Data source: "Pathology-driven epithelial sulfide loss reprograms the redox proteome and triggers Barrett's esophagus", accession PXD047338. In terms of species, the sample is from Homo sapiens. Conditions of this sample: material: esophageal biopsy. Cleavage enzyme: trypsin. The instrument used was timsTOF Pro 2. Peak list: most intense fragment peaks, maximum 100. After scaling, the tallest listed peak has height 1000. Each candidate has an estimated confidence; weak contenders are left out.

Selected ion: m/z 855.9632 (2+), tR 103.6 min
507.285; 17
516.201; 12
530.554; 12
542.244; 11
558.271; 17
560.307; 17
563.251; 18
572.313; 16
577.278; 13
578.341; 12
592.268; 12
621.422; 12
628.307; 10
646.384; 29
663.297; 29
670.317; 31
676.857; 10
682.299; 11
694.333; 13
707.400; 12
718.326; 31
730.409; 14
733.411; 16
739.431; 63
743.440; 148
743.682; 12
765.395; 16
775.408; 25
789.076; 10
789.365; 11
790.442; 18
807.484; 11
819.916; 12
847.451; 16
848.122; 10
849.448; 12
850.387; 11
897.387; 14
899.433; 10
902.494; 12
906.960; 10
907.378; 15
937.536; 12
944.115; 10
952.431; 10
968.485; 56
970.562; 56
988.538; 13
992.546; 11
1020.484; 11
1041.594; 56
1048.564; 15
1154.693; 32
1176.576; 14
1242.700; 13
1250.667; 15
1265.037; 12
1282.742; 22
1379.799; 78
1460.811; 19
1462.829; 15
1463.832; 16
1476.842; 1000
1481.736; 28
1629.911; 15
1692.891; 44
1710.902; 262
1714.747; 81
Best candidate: M[+15.9949]SPPQLALNPSALLSR
Est. probability: 85%
Close rivals: MSP[+15.9949]PQLALNPSALLSR [10%]
Positional isomers that this scan does not fully resolve.
Chemical formula: C74H127N21O23S | Precursor mass error: -0.9 ppm | Explained intensity: 67% | Protein match: Fetuin-B (FETUB, Q9UGM5) | Protein positions: 19-34 | Termini: one end was not made by the enzyme
Peak identities (first sequence): 1476.842 y14, 1710.902 parent, 743.440 y7, 1379.799 y13, 970.562 y9, 968.485 b9, 1041.594 y10, 1154.693 y11, 670.317 b6, 646.384 y6, 1282.742 y12, 790.442 b8-CH4SO, 847.451 parent-NH3++, 730.409 y14-NH3++